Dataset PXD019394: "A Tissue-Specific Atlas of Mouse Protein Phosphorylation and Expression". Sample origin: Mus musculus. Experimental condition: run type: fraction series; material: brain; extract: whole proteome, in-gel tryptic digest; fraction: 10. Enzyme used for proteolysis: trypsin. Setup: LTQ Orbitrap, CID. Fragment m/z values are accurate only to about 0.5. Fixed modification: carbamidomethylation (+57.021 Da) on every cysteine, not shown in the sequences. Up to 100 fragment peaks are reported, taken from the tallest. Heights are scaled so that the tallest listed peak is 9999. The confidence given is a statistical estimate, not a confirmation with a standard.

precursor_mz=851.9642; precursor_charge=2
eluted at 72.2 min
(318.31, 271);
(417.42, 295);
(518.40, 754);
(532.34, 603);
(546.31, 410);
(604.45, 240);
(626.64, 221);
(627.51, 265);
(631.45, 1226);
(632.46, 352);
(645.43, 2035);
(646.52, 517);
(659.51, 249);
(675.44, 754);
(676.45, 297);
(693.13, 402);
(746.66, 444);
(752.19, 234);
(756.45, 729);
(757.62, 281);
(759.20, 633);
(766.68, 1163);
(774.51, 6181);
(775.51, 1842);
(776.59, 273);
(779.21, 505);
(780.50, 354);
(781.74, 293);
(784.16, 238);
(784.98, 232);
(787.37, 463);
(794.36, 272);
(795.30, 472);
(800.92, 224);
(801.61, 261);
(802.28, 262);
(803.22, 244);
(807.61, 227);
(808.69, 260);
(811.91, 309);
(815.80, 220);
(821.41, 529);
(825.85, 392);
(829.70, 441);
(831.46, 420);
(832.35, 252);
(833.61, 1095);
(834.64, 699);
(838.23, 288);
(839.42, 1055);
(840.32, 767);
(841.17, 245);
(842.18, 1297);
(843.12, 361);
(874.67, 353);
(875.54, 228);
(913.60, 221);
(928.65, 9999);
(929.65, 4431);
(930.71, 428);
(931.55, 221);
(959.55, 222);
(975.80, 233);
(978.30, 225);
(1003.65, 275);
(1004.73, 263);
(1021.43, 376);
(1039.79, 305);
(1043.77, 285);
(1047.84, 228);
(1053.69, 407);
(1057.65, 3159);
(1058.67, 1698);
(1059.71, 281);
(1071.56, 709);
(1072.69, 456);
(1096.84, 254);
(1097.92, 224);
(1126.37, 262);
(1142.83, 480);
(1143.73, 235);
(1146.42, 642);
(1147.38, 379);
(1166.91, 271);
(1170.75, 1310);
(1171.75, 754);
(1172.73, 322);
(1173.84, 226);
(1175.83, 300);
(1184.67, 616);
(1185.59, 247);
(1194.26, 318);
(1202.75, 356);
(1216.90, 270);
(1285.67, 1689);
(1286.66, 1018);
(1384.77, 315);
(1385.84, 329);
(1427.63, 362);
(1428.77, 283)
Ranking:
1. AVFVDLEPTVIDEVR via the M+1 peak (fairly confident)
2. TVANM[Oxidation]IKGKTPEEIR (doubtful)
Chemical formula: C77H124N18O25
Share of listed intensity explained: 62%
Cleavages seen: 9 of 14
Observed mass: 1701.914 Da (M+1 peak)
Order taken from the database: A1-V2, T9-V10, D12-R15
Labelled peaks (top candidate):
  518.40 y4
  631.45 y5
  831.46 y7
  928.65 y8
  1057.65 y9
  1170.75 y10
  1285.67 y11
  1384.77 y12
  766.68 y13^2+
  318.31 b3
  417.42 b4
  532.34 b5
  645.43 b6
  774.51 b7
  1184.67 b11
  627.51 b6-H2O
  756.45 b7-H2O
  1053.69 b10-H2O
  632.46 y5 iso1
  646.52 b6 iso1
  757.62 b7-H2O iso1
  775.51 b7 iso1
  832.35 y7 iso1
  929.65 y8 iso1
  1058.67 y9 iso1
  1171.75 y10 iso1
  1185.59 b11 iso1
  1286.66 y11 iso1
  1385.84 y12 iso1